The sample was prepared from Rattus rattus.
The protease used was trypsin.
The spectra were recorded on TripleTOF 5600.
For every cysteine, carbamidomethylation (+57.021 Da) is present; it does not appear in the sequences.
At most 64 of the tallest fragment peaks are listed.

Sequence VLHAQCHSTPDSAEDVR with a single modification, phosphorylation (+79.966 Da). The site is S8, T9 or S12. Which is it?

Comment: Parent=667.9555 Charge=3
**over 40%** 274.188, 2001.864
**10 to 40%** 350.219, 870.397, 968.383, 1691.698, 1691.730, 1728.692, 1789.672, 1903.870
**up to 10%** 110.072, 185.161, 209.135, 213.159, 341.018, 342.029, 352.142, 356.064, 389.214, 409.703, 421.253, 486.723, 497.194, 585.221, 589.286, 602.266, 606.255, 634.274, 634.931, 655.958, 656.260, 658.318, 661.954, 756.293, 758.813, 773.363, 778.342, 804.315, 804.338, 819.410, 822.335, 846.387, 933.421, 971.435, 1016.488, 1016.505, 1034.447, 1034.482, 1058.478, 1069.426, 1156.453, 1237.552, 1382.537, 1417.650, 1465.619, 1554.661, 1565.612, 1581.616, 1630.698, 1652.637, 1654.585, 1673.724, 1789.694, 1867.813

Localized to S12: VLHAQCHSTPDS(+79.97)AEDVR. For y6+ at 756.293, y8+ at 968.383 and b9+ at 1034.482, S12 gives a match and placement on T9 gives none. When tested against y8+ at 968.383, b9+ at 1034.482 and y9+ at 1069.426, the placement at S12 holds and the placement at S8 does not.

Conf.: almost certain, 99%
What each peak is:
- 110.072: H immonium
- 213.159: b2+
- 274.188: y2+
- 350.219: b3+
- 389.214: y3+
- 421.253: b4+
- 497.194: HAQC internal
- 589.286: y5+
- 634.931: y16+++
- 658.318: y6-H3PO4+
- 661.954: p-H2O+++
- 756.293: y6+
- 846.387: b7+
- 870.397: y8-H3PO4+
- 933.421: b8+
- 968.383: y8+
- 971.435: y9-H3PO4+
- 1016.488: b9-H2O+
- 1034.482: b9+
- 1058.478: y10-H3PO4+
- 1069.426: y9+
- 1156.453: y10+
- 1554.661: y14-H3PO4+
- 1581.616: y13+
- 1630.698: b15-H3PO4+
- 1652.637: y14+
- 1691.730: y15-H3PO4+
- 1728.692: b15+
- 1789.694: y15+